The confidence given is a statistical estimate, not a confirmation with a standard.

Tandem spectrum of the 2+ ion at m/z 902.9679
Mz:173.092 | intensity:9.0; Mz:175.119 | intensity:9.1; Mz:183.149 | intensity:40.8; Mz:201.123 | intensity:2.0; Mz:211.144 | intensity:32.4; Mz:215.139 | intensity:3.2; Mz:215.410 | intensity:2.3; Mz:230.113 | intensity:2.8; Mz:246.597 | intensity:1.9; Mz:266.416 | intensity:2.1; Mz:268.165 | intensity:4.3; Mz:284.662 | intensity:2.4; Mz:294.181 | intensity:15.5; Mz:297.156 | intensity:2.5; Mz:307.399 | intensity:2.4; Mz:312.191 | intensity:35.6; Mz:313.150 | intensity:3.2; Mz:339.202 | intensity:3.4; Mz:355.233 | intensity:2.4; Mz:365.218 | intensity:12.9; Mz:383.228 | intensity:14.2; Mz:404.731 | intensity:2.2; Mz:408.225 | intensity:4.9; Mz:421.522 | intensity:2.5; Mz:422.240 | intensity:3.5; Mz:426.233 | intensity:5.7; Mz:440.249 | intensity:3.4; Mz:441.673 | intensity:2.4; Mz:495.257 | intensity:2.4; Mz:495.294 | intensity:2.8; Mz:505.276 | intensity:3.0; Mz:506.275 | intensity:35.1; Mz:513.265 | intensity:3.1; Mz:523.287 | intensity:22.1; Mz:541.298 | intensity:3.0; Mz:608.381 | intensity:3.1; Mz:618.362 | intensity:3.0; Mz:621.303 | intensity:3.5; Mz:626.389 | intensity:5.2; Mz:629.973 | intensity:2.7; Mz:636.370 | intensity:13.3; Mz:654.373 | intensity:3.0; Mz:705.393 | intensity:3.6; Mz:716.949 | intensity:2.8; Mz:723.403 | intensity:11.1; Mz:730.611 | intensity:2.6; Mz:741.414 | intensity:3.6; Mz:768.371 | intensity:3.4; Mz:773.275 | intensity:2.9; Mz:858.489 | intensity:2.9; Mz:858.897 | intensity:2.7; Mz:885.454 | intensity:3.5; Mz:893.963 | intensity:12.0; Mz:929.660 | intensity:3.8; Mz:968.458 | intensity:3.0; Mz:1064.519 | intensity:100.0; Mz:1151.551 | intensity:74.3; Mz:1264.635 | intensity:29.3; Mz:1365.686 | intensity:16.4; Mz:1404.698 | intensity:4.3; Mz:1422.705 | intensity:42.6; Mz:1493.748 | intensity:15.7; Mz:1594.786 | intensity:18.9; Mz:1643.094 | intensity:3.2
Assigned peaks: y1 +R at 175.119 | y4 +TMV at 506.275 | y5 +D at 621.303 | y6 +F at 768.371 | y9 +PAQ at 1064.519 | y10 +S at 1151.551 | y11 +L at 1264.635 | y12 +T at 1365.686 | y13 +G at 1422.705 | y14 +A at 1493.748 | y15 +T at 1594.786 | b2 +PL at 211.144 | b3 +T at 312.191 | b4 +A at 383.228 | b5 +G at 440.249 | b6 +T at 541.298 | b8 +LS at 741.414 | y13-H2O at 1404.698 | b3-H2O at 294.181 | b4-H2O at 365.218 | b5-H2O at 422.240 | b6-H2O at 523.287 | b7-H2O at 636.370 | b8-H2O at 723.403 | a2 at 183.149 | a4 at 355.233 | parent-H2O^2 at 893.963 | internal-TA at 173.092 | internal-LS at 201.123 | internal-LT at 215.139 | internal-TAG at 230.113 | internal-PAQ at 297.156
Putative peptide: PLTAGTLSPAQFDTMVR
Confidence in the match: confident
PTMs: none; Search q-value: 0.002; From protein: Cytochrome c1 (THSYN_11670, A0A2K8U7I6); Residues: 178-194; Protein's organism: Candidatus Thiodictyon; Observed mass: 1803.921 Da; Stretches of unproven order: P1-L2, P9-Q11, T14-V16

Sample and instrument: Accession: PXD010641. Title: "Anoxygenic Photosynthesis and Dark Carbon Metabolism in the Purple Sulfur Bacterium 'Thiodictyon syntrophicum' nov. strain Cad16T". Sample from Candidatus Thiodictyon syntrophicum str. Cad16. Sample conditions: strain: Cad16T; genome: GCA_002813775.1; material: cells from in situ dialysis bag culture; medium: autotrophic Pfennig's medium II; setting: Lake Cadagno chemocline, in situ. Cleaved with trypsin. Spectra were acquired by HCD fragmentation; the instrument was Q Exactive.